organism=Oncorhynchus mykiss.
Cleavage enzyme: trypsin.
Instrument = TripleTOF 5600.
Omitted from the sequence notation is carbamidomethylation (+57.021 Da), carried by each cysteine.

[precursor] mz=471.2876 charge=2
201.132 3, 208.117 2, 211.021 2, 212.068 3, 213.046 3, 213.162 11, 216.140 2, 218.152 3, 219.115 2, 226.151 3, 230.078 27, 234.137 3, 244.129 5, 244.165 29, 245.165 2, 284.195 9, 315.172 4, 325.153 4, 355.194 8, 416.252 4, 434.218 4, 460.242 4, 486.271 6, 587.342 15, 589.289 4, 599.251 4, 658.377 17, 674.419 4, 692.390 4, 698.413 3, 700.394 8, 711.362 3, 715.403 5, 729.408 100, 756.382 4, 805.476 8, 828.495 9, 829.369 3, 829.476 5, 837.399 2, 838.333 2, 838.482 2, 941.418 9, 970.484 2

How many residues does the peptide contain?
9 residues.

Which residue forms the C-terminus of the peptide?
K, that is, lysine.

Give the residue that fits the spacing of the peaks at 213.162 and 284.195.
The gap equals 71.033 and corresponds to alanine (A), which has a residue mass of 71.037.

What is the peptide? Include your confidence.
LVAATLEPK
ID confidence: 99%
Other contenders: none in contention

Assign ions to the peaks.
y2+ +PK 244.165, y5+ +TLE 587.342, y6+ +A 658.377, y7+ +A 729.408, y8+ +V 828.495, b2+ +LV 213.162, b3+ +A 284.195, b7+ 698.413, y3-H2O+ 355.194, AAT internal 244.129

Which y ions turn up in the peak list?
y2, y5, y6, y7 and y8.

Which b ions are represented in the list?
b2, b3 and b7.

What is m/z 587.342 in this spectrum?
m/z 587.342 = y5+; the last 5 residues (TLEPK), charge 1+.

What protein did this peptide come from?
Transmembrane 9 superfamily member (LOC110488749, A0A060WRM6), residues 219 to 227 (not unique: other genes encoding it, 11).